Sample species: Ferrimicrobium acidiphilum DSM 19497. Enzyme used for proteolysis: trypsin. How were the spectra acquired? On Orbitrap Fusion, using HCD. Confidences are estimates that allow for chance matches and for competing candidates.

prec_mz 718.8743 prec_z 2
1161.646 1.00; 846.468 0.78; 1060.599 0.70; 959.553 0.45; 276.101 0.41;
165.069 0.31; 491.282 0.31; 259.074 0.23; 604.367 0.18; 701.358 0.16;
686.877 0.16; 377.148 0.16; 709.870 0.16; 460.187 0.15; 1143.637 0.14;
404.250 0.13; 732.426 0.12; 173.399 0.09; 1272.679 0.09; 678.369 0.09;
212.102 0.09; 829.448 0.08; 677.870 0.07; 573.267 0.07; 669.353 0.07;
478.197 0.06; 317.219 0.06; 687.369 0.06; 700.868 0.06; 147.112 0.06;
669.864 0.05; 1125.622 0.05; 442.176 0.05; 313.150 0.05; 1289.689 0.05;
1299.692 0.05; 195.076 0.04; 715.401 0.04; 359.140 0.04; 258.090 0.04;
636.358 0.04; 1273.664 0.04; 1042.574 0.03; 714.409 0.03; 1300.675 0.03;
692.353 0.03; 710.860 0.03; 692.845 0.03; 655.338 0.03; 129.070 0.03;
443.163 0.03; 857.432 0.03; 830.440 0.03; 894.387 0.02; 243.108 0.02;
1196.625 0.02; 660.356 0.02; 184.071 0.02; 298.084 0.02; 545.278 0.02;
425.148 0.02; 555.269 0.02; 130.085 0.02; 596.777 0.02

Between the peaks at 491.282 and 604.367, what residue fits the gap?
The match is leucine or isoleucine (L/I): gap 113.085, residue mass 113.084.

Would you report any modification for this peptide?
Yes. To be listed: oxidation on M1.

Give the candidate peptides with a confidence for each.
1. M(+15.99)QTTINQLSSGLK	almost certain, 99%

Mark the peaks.
y1	147.112
y3	317.219
y4	404.250
y5	491.282
y6	604.367
y7	732.426
y8	846.468
y9	959.553
y10	1060.599
y11	1161.646
b2	276.101
b3	377.148
b4	478.197
y1-NH3	130.085
y7-H2O	714.409
y7-NH3	715.401
y8-NH3	829.448
y11-H2O	1143.637
y12-NH3	1272.679
b2-CH4SO	212.102
b2-H2O	258.090
b2-NH3	259.074
b3-CH4SO	313.150
b3-H2O	359.140
b4-H2O	460.187
b5-H2O	573.267
p-CH4SO(2+)	686.877
p-H2O(2+)	709.870
internal NQ	243.108

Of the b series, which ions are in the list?
b2, b3 and b4.

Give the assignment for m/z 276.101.
The ion observed at m/z 276.101 is b2. It represents the first 2 residues (MQ), charge 1+.

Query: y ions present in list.
y1, y3, y4, y5, y6, y7, y8, y9, y10 and y11.